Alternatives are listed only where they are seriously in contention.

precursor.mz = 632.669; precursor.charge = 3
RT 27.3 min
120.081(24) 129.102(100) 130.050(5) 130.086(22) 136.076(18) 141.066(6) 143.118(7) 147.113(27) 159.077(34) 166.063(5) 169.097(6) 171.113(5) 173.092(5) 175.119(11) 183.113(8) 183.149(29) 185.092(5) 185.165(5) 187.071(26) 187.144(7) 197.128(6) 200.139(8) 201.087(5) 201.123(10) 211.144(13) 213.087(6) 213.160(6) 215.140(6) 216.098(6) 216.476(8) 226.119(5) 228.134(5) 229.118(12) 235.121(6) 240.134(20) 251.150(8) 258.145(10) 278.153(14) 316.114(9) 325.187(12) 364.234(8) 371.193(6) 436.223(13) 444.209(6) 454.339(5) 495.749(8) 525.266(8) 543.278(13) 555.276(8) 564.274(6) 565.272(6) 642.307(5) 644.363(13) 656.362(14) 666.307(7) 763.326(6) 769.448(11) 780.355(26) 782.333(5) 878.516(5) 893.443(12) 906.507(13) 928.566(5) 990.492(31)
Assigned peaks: {"y(1) +K": 147.113, "y(2) +M": 278.153, "y(4) +SA": 436.223, "y(6) +TE": 666.307, "y(7) +N": 780.355, "y(8) +L": 893.443, "y(9) +P": 990.492, "y(9)++": 495.749, "y(10)++ +H": 564.274, "b(2) +DA": 187.071, "b(3) +E": 316.114, "b(4) +K": 444.209, "b(5) +V": 543.278, "b(6) +L": 656.362, "b(7) +I": 769.448, "b(8) +H": 906.507, "y(1)-H2O": 129.102, "y(1)-NH3": 130.086, "y(7)-NH3": 763.326, "y(10)-H2O++": 555.276, "b(5)-H2O": 525.266, "a(2)": 159.077, "int AE-CO": 173.092, "int PL-CO": 183.149, "int VL-CO": 185.165, "int LN-CO": 200.139, "int AE": 201.087, "int PL": 211.144, "int VL": 213.160, "int NT": 216.098, "int LN": 228.134, "int HP": 235.121, "int EK-H2O": 240.134, "int IH": 251.150, "int EK": 258.145, "int PLN": 325.187, "int LIH": 364.234, "int KVLI": 454.339, "int PLNTES": 642.307}
Candidate: DAEKVLIHPLNTESAMK - 99%
Mods: none | Formula: C82H138N22O27S | Calculated mass: 1894.9822 Da | Explained intensity: 74% | Backbone bonds with an ion: 13 of 16 | Protein: Large ribosomal subunit protein uL23 N-terminal domain-containing protein (AA0117_g4011, A0A177DK79) | Location: 68-84 | Neutral mass: 1894.985 Da | Order not shown by the fragments: D1-A2, T12-E13, S14-A15

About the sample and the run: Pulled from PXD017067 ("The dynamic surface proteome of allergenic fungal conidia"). Experimental condition: organism: Alternaria alternata; material: resting conidia. The digestion used trypsin. Mass spectrometer used: Q Exactive.